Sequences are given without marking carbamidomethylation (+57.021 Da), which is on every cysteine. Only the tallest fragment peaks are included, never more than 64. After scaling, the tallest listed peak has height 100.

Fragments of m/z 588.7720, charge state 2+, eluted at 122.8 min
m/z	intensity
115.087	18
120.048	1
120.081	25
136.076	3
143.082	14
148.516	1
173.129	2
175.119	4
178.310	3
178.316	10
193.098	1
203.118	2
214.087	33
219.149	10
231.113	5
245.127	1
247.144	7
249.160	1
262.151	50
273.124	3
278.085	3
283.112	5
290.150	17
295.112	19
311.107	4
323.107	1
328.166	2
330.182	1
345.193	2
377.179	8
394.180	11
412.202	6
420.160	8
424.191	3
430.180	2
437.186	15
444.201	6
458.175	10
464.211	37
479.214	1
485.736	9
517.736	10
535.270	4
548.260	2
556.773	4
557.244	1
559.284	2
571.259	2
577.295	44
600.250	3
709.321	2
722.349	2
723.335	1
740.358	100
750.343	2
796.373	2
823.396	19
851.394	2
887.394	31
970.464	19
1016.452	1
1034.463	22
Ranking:
1. [+43.0058]-VFM[+15.9949]YLSDSR: 80%
2. none of these: 20%
Peak identities:
| m/z | ion |
|---|---|
| 115.087 | a1 |
| 120.081 | imm(F) |
| 136.076 | imm(Y) |
| 143.082 | b1 |
| 175.119 | y1 |
| 245.127 | y2-NH3 |
| 262.151 | y2 |
| 283.112 | int M[+15.9949]Y-CO |
| 290.150 | b2 |
| 295.112 | int FM[+15.9949] |
| 311.107 | int M[+15.9949]Y |
| 377.179 | y3 |
| 412.202 | y7-CH4SO 2+ |
| 424.191 | int M[+15.9949]YL |
| 437.186 | b3 |
| 444.201 | y7 2+ |
| 458.175 | int FM[+15.9949]Y |
| 464.211 | y4 |
| 479.214 | int YLSD |
| 485.736 | y8-CH4SO 2+ |
| 517.736 | y8 2+ |
| 556.773 | p-CH4SO 2+ |
| 559.284 | y5-H2O |
| 571.259 | int FM[+15.9949]YL |
| 577.295 | y5 |
| 600.250 | b4 |
| 722.349 | y6-H2O |
| 723.335 | y6-NH3 |
| 740.358 | y6 |
| 823.396 | y7-CH4SO |
| 851.394 | b7-CH4SO |
| 887.394 | y7 |
| 970.464 | y8-CH4SO |
| 1016.452 | y8-H2O |
| 1034.463 | y8 |

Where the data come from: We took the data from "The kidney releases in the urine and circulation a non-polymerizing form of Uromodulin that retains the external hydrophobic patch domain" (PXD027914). The sample derives from Homo sapiens. Conditions of this sample: method: Orbitrap Fusion Lumos, trypsin digest, EThcD. Enzymatic digestion was performed using trypsin. The fragments were produced by HCD.